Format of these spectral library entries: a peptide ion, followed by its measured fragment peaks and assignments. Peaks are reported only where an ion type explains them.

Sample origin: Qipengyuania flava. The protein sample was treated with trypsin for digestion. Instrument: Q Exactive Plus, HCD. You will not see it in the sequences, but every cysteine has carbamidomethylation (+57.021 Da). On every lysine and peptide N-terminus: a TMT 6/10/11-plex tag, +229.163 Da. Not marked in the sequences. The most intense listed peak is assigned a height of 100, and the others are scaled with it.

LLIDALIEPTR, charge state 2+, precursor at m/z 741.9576
102.055	7	Imm-E
112.087	8	Imm-R-NH3
158.092	7	y1-NH3
171.113	7	int. PT-CO
175.119	49	y1
199.107	9	int. PT
230.170	100	cleaved tag
259.140	8	y2-NH3
315.259	36	a1
343.254	73	b1
356.191	40	y3-NH3
373.219	84	y3
428.343	8	a2
456.337	52	b2
502.262	12	y4
569.423	17	b3
615.347	8	y5
684.449	71	b4
728.424	6	y6
755.484	42	b5
799.465	88	y7
868.568	47	b6
914.492	21	y8
981.659	20	b7
1027.575	29	y9
1110.695	30	b8
1140.663	41	y10
Match confidence: very strong

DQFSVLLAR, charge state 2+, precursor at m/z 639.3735
112.087	7	Imm-R-NH3
120.080	22	Imm-F
158.092	20	y1-NH3
175.119	98	y1
227.174	4	int. LL
229.129	26	y2-NH3
230.170	100	cleaved tag
342.211	7	y3-NH3
345.198	27	b1
473.256	18	b2
592.324	5	a3
620.322	8	b3
630.362	13	parent-H2O^2+
658.424	20	y6
689.348	13	b4-H2O
707.358	35	b4
778.426	8	a5
787.480	13	y7-H2O
805.487	17	y7
806.422	51	b5
919.503	45	b6
933.544	37	y8
1032.583	14	b7
Match confidence: very strong

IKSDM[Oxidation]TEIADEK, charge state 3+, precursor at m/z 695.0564
230.170	49	cleaved tag
315.260	4	a1
343.256	4	b1
376.275	31	y1
451.788	34	b4^2+
505.318	24	y2
620.343	23	y3
640.349	11	b7^2+
673.723	100	parent-CH4SO^3+
691.382	16	y4
804.461	8	y5
Match confidence: very strong

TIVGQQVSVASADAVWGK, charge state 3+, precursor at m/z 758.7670
101.071	8	Imm-Q
159.075	7	int. AS
159.090	8	Imm-W
159.112	4	int. VS-CO
169.097	5	int. VS-H2O
186.087	11	int. GQ
187.107	8	int. VS
230.170	32	cleaved tag
274.103	7	int. SAD
331.216	5	b1
345.140	14	int. ASAD
376.275	32	y1
433.296	90	y2
444.301	15	b2
543.370	40	b3
600.391	11	b4
619.375	100	y3
718.444	25	y4
728.450	34	b5
789.481	13	y5
856.507	37	b6
904.506	18	y6
955.576	24	b7
975.549	6	y7
1024.597	17	b8-H2O
1042.609	16	b8
1062.580	10	y8
1123.667	7	b9-H2O
1133.606	6	y9
1141.679	8	b9
1212.715	6	b10
Match confidence: very strong